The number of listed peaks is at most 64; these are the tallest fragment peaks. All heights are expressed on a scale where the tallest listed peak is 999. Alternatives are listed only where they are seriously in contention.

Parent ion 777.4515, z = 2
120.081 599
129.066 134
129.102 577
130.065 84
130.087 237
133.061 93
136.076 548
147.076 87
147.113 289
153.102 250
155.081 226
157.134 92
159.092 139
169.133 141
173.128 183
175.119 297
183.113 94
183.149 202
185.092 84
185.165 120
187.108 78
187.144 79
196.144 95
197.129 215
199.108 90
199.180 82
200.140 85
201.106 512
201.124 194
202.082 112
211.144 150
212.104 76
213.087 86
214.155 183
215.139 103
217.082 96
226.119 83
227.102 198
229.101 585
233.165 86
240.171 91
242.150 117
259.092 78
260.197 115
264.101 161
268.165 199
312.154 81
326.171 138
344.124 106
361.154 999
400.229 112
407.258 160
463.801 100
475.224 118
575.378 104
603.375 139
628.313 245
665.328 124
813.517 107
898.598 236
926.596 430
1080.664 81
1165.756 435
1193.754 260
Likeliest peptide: HRIPVPILPGLPMN (99%)
Modifications: none; Molecular formula: C72H120N20O16S; Calculated monoisotopic mass: 1552.8912 Da; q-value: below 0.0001; Species: Mus musculus; Neutral mass: 1552.888 Da; Peptide ends: one end was not made by the enzyme
Ion assignments: y1 at 133.061, y2 at 264.101, y3 at 361.154, y6 at 628.313, b5 at 603.375, b7 at 813.517, b8 at 926.596, b8++ at 463.801, b10 at 1080.664, b11 at 1193.754, y3-NH3 at 344.124, a5 at 575.378, a8 at 898.598, a11 at 1165.756, int(LPG) at 268.165

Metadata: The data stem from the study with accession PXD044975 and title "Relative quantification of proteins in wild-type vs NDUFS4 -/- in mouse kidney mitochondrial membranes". Species of origin: Mus musculus. The sample: material: kidney mitochondrial membranes; genotype: wild type; health: healthy; time: age 4-5 weeks. Enzyme used for proteolysis: trypsin. Fragmentation: HCD; instrument: Q Exactive HF.